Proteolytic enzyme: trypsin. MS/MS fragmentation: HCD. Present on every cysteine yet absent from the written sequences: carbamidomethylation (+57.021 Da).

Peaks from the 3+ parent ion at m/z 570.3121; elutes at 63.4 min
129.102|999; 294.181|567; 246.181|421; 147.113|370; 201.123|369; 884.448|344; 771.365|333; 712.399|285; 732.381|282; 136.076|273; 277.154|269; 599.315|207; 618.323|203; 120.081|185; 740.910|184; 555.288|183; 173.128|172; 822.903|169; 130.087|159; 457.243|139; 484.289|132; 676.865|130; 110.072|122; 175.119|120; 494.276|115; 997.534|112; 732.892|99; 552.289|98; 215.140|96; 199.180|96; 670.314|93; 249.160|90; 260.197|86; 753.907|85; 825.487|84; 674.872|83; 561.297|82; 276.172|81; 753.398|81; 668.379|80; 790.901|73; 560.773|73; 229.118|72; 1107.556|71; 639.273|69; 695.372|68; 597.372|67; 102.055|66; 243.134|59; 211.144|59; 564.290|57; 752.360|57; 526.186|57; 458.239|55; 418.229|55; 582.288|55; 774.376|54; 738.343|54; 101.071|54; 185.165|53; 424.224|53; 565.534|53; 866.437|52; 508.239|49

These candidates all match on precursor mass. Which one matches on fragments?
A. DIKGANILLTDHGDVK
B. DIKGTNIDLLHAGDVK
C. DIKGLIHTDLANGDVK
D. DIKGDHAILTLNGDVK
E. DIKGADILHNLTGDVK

A

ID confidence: 99%
What each peak is: 129.102 = y1-H2O, 246.181 = y2, 147.113 = y1, 201.123 = a2, 884.448 = y8, 771.365 = y7, 712.399 = b7, 732.381 = b14 2+, 599.315 = b6, 740.910 = y14 2+, 555.288 = y5, 130.087 = y1-NH3, 676.865 = y13 2+, 110.072 = H immonium, 494.276 = y14 3+, 997.534 = y9, 215.140 = LT internal, 670.314 = y6, 825.487 = b8, 674.872 = b13 2+, 229.118 = b2, 695.372 = b7-NH3, 418.229 = y4, 582.288 = b6-NH3, 866.437 = y8-H2O